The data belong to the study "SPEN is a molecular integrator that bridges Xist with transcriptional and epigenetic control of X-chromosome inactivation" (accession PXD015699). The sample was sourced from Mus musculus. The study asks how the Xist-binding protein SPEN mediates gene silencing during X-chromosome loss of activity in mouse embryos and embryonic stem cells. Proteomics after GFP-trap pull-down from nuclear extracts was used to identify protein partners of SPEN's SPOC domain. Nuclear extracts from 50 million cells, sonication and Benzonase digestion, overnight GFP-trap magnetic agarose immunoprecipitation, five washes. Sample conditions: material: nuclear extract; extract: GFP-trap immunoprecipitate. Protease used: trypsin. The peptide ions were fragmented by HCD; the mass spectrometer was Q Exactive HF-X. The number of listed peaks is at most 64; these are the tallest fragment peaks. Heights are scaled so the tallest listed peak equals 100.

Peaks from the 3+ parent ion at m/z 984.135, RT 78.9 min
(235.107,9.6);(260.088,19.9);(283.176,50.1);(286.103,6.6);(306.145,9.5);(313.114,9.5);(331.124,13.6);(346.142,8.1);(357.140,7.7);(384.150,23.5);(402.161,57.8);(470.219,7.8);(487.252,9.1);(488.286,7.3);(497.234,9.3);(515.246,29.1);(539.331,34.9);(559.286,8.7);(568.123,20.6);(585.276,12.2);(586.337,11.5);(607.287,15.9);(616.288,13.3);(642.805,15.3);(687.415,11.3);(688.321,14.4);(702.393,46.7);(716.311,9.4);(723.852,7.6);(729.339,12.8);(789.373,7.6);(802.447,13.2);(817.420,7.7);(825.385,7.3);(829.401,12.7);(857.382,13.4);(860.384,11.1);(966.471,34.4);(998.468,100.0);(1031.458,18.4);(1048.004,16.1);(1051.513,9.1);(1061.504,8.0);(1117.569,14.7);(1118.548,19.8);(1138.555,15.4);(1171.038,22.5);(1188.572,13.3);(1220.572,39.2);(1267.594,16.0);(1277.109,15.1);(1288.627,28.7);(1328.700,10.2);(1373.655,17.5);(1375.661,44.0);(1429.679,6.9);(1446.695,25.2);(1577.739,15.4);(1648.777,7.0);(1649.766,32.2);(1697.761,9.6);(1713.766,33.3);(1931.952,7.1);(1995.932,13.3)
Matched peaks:
- 488.286: y4
- 687.415: y6 +AK
- 802.447: y7 +D
- 1117.569: y9 +WE
- 559.286: y9^2
- 1288.627: y11 +GN
- 1375.661: y12 +S
- 688.321: y12^2
- 1446.695: y13 +A
- 723.852: y13^2
- 1577.739: y14 +M
- 789.373: y14^2
- 1648.777: y15 +A
- 1061.504: y20^2
- 235.107: b2 +YA
- 306.145: b3 +A
- 585.276: b6 +AAH
- 716.311: b7 +M
- 829.401: b8 +L
- 1031.458: b10 +SD
- 616.288: b12^2 +IS
- 1373.655: b14 +AA
- 860.384: b18^2
- 1429.679: y13-17
- 607.287: b12-18^2
- 642.805: b13-18^2
Possible peptides:
1. YAAAAHMLSDISAAMASGNWEDAKELAR [confident, 99%]
Modified residues: none | Cleavages seen: 17 of 27 | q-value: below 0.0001 | Source protein: Fanconi-associated nuclease 1 (Fan1, Q69ZT1) | Residues: 608-635 | Observed mass: 2949.383 Da